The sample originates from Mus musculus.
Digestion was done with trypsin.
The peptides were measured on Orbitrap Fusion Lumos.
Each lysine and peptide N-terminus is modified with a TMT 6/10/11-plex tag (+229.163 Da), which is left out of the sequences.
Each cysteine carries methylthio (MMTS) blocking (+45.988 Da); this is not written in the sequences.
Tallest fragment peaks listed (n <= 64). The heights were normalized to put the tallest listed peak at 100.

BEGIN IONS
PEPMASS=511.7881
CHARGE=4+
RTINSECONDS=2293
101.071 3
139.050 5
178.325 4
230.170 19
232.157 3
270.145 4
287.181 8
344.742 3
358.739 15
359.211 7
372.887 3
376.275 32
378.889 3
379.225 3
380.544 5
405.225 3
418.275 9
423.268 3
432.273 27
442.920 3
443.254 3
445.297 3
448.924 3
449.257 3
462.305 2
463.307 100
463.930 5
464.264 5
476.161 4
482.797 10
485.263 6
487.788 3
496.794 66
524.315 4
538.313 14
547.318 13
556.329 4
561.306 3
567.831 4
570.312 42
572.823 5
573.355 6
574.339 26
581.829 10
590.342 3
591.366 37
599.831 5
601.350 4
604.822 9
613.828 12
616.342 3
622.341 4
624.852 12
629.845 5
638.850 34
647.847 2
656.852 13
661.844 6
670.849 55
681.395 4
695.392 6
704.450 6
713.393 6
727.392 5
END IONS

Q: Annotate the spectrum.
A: 101.071 Q immonium, 230.170 cleaved tag, 232.157 y2++, 287.181 y3-H2O++, 358.739 b2++, 376.275 y1, 423.268 b3-H2O++, 432.273 b3++, 445.297 y2-H2O, 463.307 y2, 487.788 b4-H2O++, 496.794 b4++, 561.306 b5-H2O++, 570.312 b5++, 573.355 y3-H2O, 574.339 y3-NH3, 591.366 y3, 604.822 b6-H2O++, 613.828 b6++, 661.844 b7-H2O++, 670.849 b7++, 704.450 y4, 727.392 b8++

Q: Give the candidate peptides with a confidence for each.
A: KEFEM[Oxidation]SNLQSK (99%)

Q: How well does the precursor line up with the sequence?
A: That is an error of -2.3 ppm, since the calculated m/z is 511.7893.

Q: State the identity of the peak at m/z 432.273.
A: m/z 432.273 = b3++; the first 3 residues (KEF), charge 2+.

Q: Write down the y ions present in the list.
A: y1, y2, y3 and y4.

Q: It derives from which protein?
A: Myosin-2 (Myh2, G3UW82), residues 1090 to 1100 (other genes whose proteins hold it: 2).